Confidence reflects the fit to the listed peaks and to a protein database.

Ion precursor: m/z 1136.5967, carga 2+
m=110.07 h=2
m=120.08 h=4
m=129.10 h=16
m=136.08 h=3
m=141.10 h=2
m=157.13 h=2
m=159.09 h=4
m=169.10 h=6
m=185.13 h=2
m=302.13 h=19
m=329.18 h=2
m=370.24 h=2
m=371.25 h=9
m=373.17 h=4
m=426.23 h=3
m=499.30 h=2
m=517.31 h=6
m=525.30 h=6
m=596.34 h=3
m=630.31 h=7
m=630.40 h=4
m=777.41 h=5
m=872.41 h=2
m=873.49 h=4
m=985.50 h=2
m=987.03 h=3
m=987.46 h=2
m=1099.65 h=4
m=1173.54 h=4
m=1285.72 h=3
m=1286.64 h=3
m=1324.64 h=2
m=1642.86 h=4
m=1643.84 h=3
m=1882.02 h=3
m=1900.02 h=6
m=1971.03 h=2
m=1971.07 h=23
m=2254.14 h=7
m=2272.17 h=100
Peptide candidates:
1. ALGKFLQDILWEEVKEAPAD, probability 99%
PTMs: none | Chemical formula: C105H162N24O32 | Theoretical neutral mass: 2271.1787 Da | Mass error: +0.1 ppm | Share of listed intensity explained: 75% | From protein: Appetite-regulating hormone (Ghrl, Q9EQX0) | Position in protein: 97-116 | Taxon: Mus musculus
Annotation: 120.08 is Imm-F | 157.13 is a2 | 159.09 is Imm-W | 185.13 is b2 | 302.13 is y3 | 329.18 is internal KEA | 370.24 is b4 | 373.17 is y4 | 426.23 is internal KEAP | 499.30 is b5-H2O | 517.31 is b5 | 630.31 is y6 | 630.40 is b6 | 873.49 is b8 | 987.46 is y9 | 1099.65 is b10 | 1173.54 is y10 | 1285.72 is b11 | 1286.64 is y11 | 1642.86 is b14 | 1882.02 is b16-H2O | 1900.02 is b16 | 1971.07 is b17 | 2272.17 is precursor

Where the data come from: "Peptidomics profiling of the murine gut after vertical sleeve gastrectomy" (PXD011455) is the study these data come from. Origin (species): Mus musculus. Tissue homogenised in 6M guanidine HCl, proteins precipitated with 80% acetonitrile, HLB micro-elution SPE, reduction and alkylation; nano and normal flow LC-MS/MS on Ultimate 3000 with Q Exactive Plus, data-dependent acquisition, intact peptide search. A protease was not used on the sample before the peptides were measured.